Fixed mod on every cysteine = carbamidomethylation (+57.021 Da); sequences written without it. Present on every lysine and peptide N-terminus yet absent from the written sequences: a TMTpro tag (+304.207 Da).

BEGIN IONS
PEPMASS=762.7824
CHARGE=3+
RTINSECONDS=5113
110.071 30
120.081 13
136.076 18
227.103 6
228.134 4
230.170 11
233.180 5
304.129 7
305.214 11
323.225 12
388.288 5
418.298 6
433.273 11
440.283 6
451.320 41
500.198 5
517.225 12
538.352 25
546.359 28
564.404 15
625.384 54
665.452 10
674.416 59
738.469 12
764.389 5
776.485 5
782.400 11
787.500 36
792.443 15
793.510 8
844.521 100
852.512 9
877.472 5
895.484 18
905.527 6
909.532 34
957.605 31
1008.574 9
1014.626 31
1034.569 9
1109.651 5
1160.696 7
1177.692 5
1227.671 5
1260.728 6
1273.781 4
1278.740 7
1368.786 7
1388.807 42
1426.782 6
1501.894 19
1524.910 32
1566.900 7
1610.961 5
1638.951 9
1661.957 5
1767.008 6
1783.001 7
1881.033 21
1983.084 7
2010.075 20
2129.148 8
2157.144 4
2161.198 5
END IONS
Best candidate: GAIQLGIGYTVGNLSSK [99%]
Chemical formula: C90[13C]14H174N22[15N]4O30 | Calculated monoisotopic mass: 2285.3240 Da | Precursor error: +0.6 ppm | Matched intensity: 54% | From protein: Phosphatidylinositol 4-phosphate 5-kinase type-1 gamma (Pip5k1c, Q5I6B8) | Protein positions: 81-97 | Species: Rattus norvegicus | Order not shown by the fragments: G1-A2
What each peak is: 136.076 [imm. Y], 228.134 [int. NL], 305.214 [tag ion], 433.273 [b2], 451.320 [y1], 538.352 [y2], 546.359 [b3], 625.384 [y3], 674.416 [b4], 738.469 [y4], 787.500 [b5], 844.521 [b6], 852.512 [y5], 909.532 [y6], 957.605 [b7], 1014.626 [b8], 1109.651 [y8], 1177.692 [b9], 1260.728 [b10-18], 1278.740 [b10], 1661.957 [b14]

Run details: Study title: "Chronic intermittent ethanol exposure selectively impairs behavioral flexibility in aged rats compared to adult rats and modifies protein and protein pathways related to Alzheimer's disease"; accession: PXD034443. The origin of the sample is Rattus norvegicus. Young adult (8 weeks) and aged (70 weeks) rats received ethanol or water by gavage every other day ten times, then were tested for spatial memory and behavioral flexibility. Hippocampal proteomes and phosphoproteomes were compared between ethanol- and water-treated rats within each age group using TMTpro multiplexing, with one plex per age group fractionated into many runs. Cleaved with trypsin. Spectra from Q Exactive HF.